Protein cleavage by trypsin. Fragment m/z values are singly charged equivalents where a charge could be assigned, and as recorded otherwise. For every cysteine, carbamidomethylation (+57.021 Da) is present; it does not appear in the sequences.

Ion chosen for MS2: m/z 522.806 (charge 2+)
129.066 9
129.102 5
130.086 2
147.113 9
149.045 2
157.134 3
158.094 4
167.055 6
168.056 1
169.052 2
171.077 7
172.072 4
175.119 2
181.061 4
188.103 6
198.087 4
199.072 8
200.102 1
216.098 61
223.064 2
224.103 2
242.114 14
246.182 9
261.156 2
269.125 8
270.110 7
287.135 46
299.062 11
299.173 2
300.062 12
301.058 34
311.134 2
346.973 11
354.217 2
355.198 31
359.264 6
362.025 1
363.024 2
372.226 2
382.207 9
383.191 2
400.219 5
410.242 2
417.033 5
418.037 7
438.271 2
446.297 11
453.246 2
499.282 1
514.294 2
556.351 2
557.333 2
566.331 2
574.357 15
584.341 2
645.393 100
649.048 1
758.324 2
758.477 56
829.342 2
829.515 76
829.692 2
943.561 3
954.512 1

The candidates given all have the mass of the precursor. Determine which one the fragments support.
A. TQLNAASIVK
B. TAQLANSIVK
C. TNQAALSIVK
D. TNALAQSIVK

Best fit: D
Series b and y, matched ions: 5 for A, 5 for B, 7 for C and 12 for D.

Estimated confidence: near certain, 99%
Interpreted peaks:
147.113 y1
246.182 y2
359.264 y3
446.297 y4
574.357 y5
645.393 y6
758.477 y7
829.515 y8
943.561 y9
216.098 b2
287.135 b3
400.219 b4
129.102 y1-18
130.086 y1-17
556.351 y5-18
557.333 y5-17
198.087 b2-18
199.072 b2-17
269.125 b3-18
270.110 b3-17
382.207 b4-18
383.191 b4-17
453.246 b5-18
188.103 a2
372.226 a4
514.294 prec-17^2+
200.102 internal AQ
299.173 internal NAL